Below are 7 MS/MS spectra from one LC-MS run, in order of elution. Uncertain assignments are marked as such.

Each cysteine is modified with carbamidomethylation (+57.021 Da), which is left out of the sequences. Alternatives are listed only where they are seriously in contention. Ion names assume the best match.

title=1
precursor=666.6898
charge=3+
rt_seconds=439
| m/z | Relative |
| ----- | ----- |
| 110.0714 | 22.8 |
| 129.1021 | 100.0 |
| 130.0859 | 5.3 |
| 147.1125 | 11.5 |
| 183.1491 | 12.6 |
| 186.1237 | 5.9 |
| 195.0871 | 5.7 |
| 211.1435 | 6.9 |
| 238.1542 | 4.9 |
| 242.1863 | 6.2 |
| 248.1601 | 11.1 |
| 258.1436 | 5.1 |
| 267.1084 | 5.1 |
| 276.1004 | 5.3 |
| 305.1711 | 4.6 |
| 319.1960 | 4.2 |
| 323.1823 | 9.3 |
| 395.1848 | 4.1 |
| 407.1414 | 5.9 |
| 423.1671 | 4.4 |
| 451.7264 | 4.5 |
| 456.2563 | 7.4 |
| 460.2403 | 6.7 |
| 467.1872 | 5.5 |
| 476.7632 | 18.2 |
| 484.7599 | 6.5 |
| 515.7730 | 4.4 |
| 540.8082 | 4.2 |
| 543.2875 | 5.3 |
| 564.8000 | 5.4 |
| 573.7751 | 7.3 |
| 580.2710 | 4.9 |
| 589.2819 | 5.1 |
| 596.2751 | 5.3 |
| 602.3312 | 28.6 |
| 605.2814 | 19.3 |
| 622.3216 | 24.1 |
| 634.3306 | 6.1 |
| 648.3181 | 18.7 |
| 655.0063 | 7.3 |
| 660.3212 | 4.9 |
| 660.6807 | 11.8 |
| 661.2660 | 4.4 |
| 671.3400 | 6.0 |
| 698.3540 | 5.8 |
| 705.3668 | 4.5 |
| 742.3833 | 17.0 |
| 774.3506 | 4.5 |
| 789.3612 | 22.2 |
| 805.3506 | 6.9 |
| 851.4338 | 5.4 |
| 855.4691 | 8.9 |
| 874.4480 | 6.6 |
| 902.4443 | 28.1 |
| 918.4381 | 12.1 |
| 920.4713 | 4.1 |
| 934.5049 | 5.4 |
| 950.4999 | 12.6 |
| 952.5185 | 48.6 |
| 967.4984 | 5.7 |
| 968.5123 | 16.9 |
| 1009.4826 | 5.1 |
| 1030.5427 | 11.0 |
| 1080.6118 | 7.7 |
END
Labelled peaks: 129.1021 y1-H2O, 902.4443 b8, 110.0714 immonium H, 789.3612 b7, 742.3833 y7, 968.5123 y9, 950.4999 y9-H2O, 660.6807 p-H2O^3, 147.1125 y1, 248.1601 y2, 1030.5427 b9, 323.1823 b3, 855.4691 y8, 456.2563 y4, 460.2403 b4, 874.4480 a8, 484.7599 y9^2, 671.3400 y6, 186.1237 b2, 467.1872 int HEAE, 543.2875 y5, 130.0859 y1-NH3, 589.2819 b5, 660.3212 b6, 305.1711 b3-H2O, 451.7264 b8^2, 515.7730 b9^2, 319.1960 y3, 395.1848 b7^2
Peptide: KGHHEAEIKP[Oxidation]LAQSHATK
Estimated probability: 40%
Other candidates: KGHHEAELKP[Oxidation]LAQSHATK 30%; anything else 30%
These differ only by I and L, which have the same mass.

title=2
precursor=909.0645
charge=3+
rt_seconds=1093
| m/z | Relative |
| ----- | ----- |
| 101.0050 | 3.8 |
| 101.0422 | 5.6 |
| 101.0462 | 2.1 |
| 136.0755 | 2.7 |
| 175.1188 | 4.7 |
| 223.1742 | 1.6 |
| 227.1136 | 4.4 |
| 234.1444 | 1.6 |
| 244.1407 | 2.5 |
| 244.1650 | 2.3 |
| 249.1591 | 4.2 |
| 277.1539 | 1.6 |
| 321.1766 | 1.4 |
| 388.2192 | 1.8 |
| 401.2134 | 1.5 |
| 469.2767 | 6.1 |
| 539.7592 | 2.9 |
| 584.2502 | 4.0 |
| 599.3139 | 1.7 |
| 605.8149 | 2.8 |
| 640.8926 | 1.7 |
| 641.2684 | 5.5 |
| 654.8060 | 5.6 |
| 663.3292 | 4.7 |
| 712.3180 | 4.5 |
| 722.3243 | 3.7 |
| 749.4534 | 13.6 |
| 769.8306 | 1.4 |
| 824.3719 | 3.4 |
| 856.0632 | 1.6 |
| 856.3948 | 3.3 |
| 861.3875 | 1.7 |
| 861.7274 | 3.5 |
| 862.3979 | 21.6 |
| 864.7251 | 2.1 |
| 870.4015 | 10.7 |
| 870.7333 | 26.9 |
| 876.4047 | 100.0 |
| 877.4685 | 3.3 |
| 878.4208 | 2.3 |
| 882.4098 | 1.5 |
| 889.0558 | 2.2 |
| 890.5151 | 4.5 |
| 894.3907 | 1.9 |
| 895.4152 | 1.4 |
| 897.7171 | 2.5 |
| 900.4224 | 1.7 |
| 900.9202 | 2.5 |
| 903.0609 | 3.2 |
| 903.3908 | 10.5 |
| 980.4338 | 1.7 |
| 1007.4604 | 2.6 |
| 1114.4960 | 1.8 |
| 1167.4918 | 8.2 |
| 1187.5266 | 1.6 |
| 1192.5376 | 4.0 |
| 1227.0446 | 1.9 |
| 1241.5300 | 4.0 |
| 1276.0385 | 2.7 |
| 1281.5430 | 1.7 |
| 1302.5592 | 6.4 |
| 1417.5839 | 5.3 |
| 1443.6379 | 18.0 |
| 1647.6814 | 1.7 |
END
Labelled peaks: 876.4047 p-H3PO4^3, 903.3908 p-NH3^3, 1302.5592 b11, 654.8060 y10^2, 1417.5839 b12, 663.3292 y11-H3PO4^2, 175.1188 y1, 712.3180 y11^2, 227.1136 b2-NH3, 1192.5376 y20-H3PO4^2, 1241.5300 y20^2, 903.0609 p-H2O^3, 539.7592 y8^2, 605.8149 y10-H3PO4^2, 136.0755 immonium Y, 1276.0385 b21^2, 244.1407 b2, 1227.0446 b21-H3PO4^2, 980.4338 b16^2, 599.3139 y5, 1647.6814 b14, 1187.5266 b10, 401.2134 y3, 769.8306 y12^2, 895.4152 b8
Peptide: SRPQPAEEYEDDTERRS[Phospho]PTPER
Estimated probability: 85%
Other candidates: anything else 15%

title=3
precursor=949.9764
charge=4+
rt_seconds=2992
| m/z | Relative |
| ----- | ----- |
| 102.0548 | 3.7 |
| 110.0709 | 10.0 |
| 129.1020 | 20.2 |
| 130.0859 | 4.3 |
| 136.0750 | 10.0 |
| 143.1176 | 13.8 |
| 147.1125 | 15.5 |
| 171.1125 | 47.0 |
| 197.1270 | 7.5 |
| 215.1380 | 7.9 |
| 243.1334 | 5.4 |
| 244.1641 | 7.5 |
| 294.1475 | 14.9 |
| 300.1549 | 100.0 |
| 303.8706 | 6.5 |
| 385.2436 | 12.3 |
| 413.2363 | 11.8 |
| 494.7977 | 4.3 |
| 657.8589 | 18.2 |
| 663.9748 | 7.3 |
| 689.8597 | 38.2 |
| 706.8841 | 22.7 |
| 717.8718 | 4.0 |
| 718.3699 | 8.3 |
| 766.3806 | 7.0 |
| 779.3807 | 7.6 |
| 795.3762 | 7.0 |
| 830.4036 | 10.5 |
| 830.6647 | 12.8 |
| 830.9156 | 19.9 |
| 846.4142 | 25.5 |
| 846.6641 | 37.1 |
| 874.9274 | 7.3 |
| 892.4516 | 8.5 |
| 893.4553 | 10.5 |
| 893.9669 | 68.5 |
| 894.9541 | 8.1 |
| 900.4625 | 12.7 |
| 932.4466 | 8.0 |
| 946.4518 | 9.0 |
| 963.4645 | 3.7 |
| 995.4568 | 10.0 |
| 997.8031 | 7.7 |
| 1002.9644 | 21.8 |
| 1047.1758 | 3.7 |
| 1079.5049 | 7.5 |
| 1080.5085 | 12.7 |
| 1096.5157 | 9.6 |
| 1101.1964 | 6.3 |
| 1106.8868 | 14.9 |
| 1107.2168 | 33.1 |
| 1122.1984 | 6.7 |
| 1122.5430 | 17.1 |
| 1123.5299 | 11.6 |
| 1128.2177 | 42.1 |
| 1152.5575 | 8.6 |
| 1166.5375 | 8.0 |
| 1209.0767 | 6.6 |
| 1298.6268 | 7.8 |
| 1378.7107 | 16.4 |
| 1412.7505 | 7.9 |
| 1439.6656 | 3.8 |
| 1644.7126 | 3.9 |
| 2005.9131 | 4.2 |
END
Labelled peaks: 300.1549 b3, 171.1125 b2, 1128.2177 y28^3, 689.8597 y11^2, 129.1020 y1-H2O, 657.8589 y11-CH4SO^2, 1378.7107 y11, 147.1125 y1, 294.1475 y2, 143.1176 a2, 385.2436 a4, 413.2363 b4, 136.0750 immonium Y, 110.0709 immonium H, 894.9541 b16-NH3^2, 663.9748 y16^3, 1209.0767 b21^2, 130.0859 y1-NH3, 102.0548 immonium E
Peptide: VAEIPFNSTNKYQLSIHETEDPNDNRYLLVM[Oxidation]K with an M+2 precursor
Estimated probability: 60%
Other candidates: anything else 40%

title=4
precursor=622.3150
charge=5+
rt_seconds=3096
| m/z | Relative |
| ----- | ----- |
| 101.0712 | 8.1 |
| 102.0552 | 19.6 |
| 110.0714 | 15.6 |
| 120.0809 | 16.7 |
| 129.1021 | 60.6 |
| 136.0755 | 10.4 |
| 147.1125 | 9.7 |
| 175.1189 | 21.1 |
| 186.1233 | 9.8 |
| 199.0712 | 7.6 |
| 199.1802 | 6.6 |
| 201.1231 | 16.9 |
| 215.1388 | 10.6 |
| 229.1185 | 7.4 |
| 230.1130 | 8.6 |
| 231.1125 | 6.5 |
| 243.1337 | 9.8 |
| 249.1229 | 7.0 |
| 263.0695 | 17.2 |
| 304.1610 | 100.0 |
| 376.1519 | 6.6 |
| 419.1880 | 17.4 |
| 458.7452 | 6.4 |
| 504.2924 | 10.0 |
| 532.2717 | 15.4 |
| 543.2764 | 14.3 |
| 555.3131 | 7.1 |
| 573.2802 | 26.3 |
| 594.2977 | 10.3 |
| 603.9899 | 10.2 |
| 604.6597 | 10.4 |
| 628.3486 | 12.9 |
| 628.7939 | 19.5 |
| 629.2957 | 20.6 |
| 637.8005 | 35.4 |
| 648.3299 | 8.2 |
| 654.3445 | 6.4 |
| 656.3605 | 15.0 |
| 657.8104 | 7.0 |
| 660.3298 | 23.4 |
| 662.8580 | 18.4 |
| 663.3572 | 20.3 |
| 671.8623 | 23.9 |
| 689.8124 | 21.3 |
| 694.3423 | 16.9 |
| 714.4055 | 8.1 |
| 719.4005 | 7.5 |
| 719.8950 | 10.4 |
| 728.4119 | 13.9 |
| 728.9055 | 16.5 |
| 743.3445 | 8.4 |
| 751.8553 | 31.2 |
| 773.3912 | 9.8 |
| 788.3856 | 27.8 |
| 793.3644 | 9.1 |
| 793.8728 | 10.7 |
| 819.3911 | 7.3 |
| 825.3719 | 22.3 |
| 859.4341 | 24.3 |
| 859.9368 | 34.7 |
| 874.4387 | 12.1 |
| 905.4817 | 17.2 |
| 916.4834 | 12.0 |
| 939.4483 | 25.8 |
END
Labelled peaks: 939.4483 y16^2, 689.8124 y11^2, 102.0552 immonium E, 120.0809 immonium F, 110.0714 immonium H, 874.4387 b8, 504.2924 b4, 773.3912 b7, 101.0712 immonium Q, 657.8104 y11-CH4SO^2
Peptide: SRIFPGDTILETGEVIPPM[Oxidation]KEFPDQHH with an M+1 precursor
Estimated probability: 45%
Other candidates: anything else 55%

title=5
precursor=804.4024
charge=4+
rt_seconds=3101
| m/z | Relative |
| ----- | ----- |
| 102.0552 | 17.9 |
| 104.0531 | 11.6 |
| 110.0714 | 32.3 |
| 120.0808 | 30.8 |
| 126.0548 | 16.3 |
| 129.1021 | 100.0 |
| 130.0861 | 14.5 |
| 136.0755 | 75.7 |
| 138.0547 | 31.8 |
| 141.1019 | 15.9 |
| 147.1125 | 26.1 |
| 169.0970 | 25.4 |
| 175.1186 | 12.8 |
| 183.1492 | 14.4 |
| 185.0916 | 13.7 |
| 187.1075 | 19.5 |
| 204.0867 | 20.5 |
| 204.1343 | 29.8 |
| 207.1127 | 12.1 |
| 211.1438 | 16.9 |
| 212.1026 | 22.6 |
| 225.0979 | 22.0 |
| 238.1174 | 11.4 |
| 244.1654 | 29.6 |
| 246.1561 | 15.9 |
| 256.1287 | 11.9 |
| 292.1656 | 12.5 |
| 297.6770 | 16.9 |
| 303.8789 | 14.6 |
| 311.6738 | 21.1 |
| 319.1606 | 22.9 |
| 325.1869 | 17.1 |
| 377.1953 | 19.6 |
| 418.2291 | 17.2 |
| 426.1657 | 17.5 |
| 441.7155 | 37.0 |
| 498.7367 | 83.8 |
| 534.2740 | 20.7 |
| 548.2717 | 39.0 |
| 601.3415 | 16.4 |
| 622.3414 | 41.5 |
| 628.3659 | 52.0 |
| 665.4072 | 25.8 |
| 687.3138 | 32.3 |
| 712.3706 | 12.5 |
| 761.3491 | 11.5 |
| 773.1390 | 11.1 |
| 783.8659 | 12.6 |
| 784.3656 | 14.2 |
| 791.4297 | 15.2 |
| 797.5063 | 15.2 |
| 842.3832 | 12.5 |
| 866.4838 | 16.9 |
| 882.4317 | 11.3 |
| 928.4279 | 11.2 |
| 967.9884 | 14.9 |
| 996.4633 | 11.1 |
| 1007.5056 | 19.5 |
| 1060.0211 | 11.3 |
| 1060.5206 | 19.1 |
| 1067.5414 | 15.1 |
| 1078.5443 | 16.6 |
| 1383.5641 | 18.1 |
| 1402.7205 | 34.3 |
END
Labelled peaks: 129.1021 y1-H2O, 498.7367 b9^2, 136.0755 immonium Y, 628.3659 y6, 622.3414 b6, 548.2717 b10^2, 441.7155 b8^2, 1402.7205 y13, 687.3138 b12^2, 110.0714 immonium H, 120.0808 immonium F, 204.1343 y2, 147.1125 y1, 319.1606 y3, 212.1026 int PN, 311.6738 b6^2, 377.1953 b7^2, 187.1075 y2-NH3, 1007.5056 y9, 1060.5206 y10-H2O, 102.0552 immonium E, 426.1657 int YDF, 418.2291 y4, 325.1869 int PNL, 211.1438 int PI, 1078.5443 y10, 791.4297 y7, 130.0861 y1-NH3, 183.1492 int PI-CO, 292.1656 int YK, 842.3832 b14^2, 104.0531 immonium M, 882.4317 b8, 1060.0211 y18^2, 996.4633 b9
Peptide: GLRGTHMENVYDFYKPNLASEYPIVDGK with an M+1 precursor
Estimated probability: 90%

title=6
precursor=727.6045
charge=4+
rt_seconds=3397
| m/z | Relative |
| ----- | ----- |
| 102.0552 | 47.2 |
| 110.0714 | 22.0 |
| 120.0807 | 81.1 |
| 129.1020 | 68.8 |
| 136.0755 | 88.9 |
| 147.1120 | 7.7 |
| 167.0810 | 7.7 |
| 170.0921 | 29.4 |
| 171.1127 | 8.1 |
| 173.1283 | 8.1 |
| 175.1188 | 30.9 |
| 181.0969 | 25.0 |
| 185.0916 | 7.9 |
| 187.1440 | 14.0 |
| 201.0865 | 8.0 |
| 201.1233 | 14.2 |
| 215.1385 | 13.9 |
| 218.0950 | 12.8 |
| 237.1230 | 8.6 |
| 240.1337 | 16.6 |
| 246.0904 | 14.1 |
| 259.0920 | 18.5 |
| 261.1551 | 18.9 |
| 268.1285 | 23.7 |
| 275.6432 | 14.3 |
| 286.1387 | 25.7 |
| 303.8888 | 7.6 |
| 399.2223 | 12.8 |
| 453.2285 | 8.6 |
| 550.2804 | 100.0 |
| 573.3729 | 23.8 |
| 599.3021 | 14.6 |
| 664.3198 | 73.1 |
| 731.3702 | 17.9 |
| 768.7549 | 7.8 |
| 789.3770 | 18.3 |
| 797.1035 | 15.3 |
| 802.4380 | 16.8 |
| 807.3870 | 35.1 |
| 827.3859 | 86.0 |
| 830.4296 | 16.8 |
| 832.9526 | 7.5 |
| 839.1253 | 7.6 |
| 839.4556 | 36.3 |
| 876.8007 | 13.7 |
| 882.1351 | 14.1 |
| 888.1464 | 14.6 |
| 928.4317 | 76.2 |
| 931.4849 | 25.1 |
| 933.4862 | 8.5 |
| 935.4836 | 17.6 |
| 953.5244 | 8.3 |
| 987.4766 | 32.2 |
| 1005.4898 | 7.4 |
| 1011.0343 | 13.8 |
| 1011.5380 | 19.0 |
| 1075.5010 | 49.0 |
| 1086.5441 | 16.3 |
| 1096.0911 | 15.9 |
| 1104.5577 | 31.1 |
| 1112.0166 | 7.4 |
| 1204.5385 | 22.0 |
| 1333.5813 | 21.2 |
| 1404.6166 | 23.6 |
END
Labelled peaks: 550.2804 y4, 136.0755 immonium Y, 827.3859 y6, 120.0807 immonium F, 928.4317 y7, 664.3198 y5, 1075.5010 y8, 102.0552 a1, 807.3870 b7, 987.4766 b9-H2O, 1104.5577 b10, 175.1188 y1, 286.1387 int PST, 268.1285 int PST-H2O, 1404.6166 y11, 1204.5385 y9, 1333.5813 y10, 259.0920 int EE, 789.3770 b7-H2O, 240.1337 b2-H2O, 1086.5441 b10-H2O, 599.3021 int PSTLAE, 275.6432 y4^2, 201.1233 int SI, 187.1440 int TL-CO, 215.1385 int TL, 399.2223 int PSTL, 453.2285 y3, 171.1127 int IG, 173.1283 int SI-CO, 201.0865 int AE, 185.0916 int PS, 167.0810 int PS-H2O, 1005.4898 b9
Peptide: EKYSIGEPTVPSTLAEEFTYNPFMR with an M+1 precursor
Estimated probability: 99%

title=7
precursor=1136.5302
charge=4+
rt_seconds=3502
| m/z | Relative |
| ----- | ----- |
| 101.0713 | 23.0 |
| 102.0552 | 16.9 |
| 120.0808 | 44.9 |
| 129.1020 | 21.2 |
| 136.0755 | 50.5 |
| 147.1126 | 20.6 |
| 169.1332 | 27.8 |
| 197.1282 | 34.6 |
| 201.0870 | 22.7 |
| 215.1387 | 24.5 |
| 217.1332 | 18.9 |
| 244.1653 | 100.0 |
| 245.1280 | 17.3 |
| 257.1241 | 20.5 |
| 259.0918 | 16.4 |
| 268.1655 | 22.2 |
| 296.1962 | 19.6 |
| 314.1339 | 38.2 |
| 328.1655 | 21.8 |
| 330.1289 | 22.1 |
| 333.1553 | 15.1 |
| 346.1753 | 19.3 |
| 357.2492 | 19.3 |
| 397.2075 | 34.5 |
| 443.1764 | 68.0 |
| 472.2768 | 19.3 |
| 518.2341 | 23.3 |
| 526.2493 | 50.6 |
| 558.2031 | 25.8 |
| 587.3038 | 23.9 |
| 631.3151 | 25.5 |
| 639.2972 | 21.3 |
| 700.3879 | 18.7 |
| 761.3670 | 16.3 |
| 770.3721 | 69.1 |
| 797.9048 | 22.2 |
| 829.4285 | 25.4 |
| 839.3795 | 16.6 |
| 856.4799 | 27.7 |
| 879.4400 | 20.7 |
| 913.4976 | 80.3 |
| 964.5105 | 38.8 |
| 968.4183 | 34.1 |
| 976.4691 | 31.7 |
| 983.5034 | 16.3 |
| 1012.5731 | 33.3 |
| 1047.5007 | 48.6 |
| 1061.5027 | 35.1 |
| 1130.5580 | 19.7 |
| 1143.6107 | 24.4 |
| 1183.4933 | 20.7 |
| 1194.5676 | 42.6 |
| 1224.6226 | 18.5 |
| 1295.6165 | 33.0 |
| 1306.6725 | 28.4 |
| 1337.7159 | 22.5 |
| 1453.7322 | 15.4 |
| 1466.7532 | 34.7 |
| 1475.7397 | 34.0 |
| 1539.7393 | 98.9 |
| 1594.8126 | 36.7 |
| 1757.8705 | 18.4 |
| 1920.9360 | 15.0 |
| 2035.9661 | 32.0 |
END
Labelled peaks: 244.1653 y2, 1539.7393 y13, 770.3721 y13^2, 443.1764 int PTDE, 526.2493 int PVAEE, 136.0755 immonium Y, 1047.5007 y9, 120.0808 immonium F, 1194.5676 y10, 964.5105 b9, 314.1339 int DPT, 1594.8126 b14, 1466.7532 b13, 197.1282 b2-H2O, 397.2075 int EPVA, 1475.7397 y13-CH4SO, 1295.6165 y11, 2035.9661 b17, 976.4691 y8, 829.4285 y7, 215.1387 b2, 587.3038 y5, 101.0713 immonium Q, 201.0870 int EA, 1337.7159 b12, 268.1655 int PVA, 797.9048 b14^2, 330.1289 int EEA, 328.1655 int PFT-H2O, 639.2972 int PTDEPV, 129.1020 y1-H2O, 879.4400 b15^2, 147.1126 y1, 296.1962 b3-H2O, 357.2492 y3, 472.2768 y4, 346.1753 int PFT, 217.1332 int PF-CO, 700.3879 y6, 1224.6226 b11, 1757.8705 b15, 245.1280 int PF, 102.0552 immonium E, 259.0918 int EE, 983.5034 y9-CH4SO, 761.3670 y13-H2O^2, 1920.9360 b16
Peptide: ITVEEALAHPYLEQYYDPTDEPVAEEPFTFAM[Oxidation]ELDDLPK with an M+1 precursor
Estimated probability: 99%

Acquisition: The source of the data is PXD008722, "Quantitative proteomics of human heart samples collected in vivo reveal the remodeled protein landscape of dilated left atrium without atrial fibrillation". The sample derives from Homo sapiens. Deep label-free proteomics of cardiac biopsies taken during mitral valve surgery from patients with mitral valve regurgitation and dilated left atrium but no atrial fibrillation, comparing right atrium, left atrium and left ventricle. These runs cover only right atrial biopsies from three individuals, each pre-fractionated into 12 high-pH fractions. Sample details: material: right atrium biopsy; clinical group: mitral valve regurgitation; fraction: 4. Digest: trypsin. For these measurements the instrument was Q Exactive and fragmentation was done by HCD.